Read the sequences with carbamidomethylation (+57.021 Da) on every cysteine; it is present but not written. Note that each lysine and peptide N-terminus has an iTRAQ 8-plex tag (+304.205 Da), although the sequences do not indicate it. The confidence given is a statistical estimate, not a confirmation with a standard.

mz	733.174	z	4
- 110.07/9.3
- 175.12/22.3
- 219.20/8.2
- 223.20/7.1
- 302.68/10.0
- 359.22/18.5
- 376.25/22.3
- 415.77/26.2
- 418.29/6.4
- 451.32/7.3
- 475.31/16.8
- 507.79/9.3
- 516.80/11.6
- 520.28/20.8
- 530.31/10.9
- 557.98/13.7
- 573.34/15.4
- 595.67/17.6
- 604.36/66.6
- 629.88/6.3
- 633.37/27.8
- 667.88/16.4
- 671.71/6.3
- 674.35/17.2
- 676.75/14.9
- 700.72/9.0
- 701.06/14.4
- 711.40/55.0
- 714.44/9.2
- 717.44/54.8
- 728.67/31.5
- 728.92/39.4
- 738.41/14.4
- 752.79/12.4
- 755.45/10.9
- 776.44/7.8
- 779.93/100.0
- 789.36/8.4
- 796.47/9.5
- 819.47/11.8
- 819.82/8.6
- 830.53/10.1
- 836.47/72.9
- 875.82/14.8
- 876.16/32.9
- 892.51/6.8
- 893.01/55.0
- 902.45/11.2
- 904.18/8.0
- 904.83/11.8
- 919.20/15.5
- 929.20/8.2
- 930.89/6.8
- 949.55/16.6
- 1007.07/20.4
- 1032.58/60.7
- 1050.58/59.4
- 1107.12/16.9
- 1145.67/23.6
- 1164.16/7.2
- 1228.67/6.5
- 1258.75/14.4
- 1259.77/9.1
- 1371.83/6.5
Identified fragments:
- 175.12: y1
- 674.35: y6
- 789.36: y7
- 902.45: y8
- 667.88: y9++
- 711.40: y10++
- 779.93: y11++
- 520.28: y11+++
- 836.47: y12++
- 557.98: y12+++
- 893.01: y13++
- 595.67: y13+++
- 949.55: y14++
- 633.37: y14+++
- 1007.07: y15++
- 671.71: y15+++
- 1050.58: y16++
- 700.72: y16+++
- 1107.12: y17++
- 738.41: y17+++
- 376.25: b1
- 475.31: b2
- 604.36: b3
- 717.44: b4
- 830.53: b5
- 1032.58: b7
- 1145.67: b8
- 1258.75: b9
- 1371.83: b10
- 676.75: b13+++
- 714.44: b14+++
- 752.79: b15+++
- 819.47: b17+++
- 919.20: b20+++
- 728.67: p-H2O++++
- 728.92: p-NH3++++
- 110.07: H immonium
- 701.06: y16+++ iso1
Leading candidate: AVEILSDILLHSKLDEAAIDR, probability 99%
Molecular formula: C116[13C]14H221N33[15N]2O40; Matched intensity: 78%; Source protein: Mitochondrial processing peptidase (PTTT1_LOCUS9758, A0A8J9S0U3); Protein positions: 127-147; Protein's organism: Phaeodactylum tricornutum

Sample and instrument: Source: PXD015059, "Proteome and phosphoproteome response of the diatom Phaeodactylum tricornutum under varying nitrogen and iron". The sample was prepared from Phaeodactylum tricornutum. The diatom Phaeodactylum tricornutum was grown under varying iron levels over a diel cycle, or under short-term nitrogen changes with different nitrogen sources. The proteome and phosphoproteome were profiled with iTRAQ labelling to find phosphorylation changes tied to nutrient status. Recorded for this sample: material: cells. The proteins were cleaved with trypsin. MS used: LTQ Orbitrap Velos.